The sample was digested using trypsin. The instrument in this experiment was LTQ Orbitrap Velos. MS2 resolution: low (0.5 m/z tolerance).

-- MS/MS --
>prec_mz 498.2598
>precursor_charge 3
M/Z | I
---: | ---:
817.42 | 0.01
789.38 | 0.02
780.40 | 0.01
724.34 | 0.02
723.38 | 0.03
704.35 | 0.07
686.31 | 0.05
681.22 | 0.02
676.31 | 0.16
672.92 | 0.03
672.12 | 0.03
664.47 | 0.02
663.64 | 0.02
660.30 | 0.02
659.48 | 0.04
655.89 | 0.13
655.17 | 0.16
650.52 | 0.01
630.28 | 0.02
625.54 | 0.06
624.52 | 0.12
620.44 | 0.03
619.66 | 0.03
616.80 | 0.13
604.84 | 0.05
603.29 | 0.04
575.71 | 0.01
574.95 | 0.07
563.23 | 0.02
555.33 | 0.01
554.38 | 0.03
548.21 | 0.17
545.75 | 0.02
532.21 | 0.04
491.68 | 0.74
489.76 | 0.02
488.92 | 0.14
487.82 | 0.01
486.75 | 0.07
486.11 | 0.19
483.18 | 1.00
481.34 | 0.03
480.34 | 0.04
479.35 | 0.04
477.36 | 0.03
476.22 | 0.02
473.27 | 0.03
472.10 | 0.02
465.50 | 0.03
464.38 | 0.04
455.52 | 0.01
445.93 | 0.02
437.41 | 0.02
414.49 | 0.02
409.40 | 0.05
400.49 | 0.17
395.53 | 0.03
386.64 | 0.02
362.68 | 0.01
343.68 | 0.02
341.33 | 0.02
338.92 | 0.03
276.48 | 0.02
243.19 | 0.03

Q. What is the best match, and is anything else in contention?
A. LEAAFATLQGQESK
Assignment confidence: 99%
Other possibilities: -

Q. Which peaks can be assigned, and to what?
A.
b2 243.19
b8-H2O(2+) 400.49
b5 532.21
y5 548.21
b6 603.29
y12-H2O(2+) 616.80
y6 676.31
b7-H2O 686.31
b7 704.35